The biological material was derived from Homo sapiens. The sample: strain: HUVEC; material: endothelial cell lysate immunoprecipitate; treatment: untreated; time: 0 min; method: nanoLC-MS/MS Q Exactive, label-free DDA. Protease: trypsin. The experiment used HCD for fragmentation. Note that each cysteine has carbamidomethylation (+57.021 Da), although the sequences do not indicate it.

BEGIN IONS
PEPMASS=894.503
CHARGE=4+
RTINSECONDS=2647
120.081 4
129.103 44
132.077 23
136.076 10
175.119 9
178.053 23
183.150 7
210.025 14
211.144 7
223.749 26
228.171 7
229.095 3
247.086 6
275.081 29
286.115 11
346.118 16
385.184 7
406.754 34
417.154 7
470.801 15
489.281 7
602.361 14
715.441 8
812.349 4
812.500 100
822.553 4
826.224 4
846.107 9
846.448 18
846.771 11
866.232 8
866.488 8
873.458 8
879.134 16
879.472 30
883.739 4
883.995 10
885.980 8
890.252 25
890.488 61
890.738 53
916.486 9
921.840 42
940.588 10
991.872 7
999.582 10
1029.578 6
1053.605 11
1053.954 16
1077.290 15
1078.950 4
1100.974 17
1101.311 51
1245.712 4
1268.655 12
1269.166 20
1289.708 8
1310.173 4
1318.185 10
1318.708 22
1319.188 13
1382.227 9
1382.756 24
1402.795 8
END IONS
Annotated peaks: 175.119 (y1), 489.281 (y4), 602.361 (y5), 715.441 (y6), 812.500 (y7), 406.754 (y7^2+), 940.588 (y8), 470.801 (y8^2+), 1053.605 (y24^3+), 1077.290 (y25^3+), 1100.974 (y26^3+), 275.081 (b2), 346.118 (b3), 417.154 (b4), 1268.655 (b19^2+), 846.107 (b19^3+), 1318.185 (b20^2+), 879.134 (b20^3+), 1382.227 (b21^2+), 921.840 (b21^3+), 991.872 (b23^3+), 1029.578 (b24^3+), 916.486 (b8-H2O), 247.086 (a2), 890.252 (prec-NH3^4+), 183.150 (int. PL-CO), 211.144 (int. PL), 228.171 (int. KV), 120.081 (F immonium), 136.076 (Y immonium), 846.448 (b19^3+ iso1), 879.472 (b20^3+ iso1), 1101.311 (y26^3+ iso1), 1269.166 (b19^2+ iso1)
Candidates:
1. NCAAYLKLRNWQWWRLFTKVKPLLQVSR (prob. 90%)
Theoretical neutral mass: 3573.9660 Da | Matched intensity: 57% | Backbone bonds with an ion: 10 of 27 | Protein match: Myosin-9 (MYH9, P35579) | Protein's organism: Homo sapiens | Precursor neutral mass: 3573.983 Da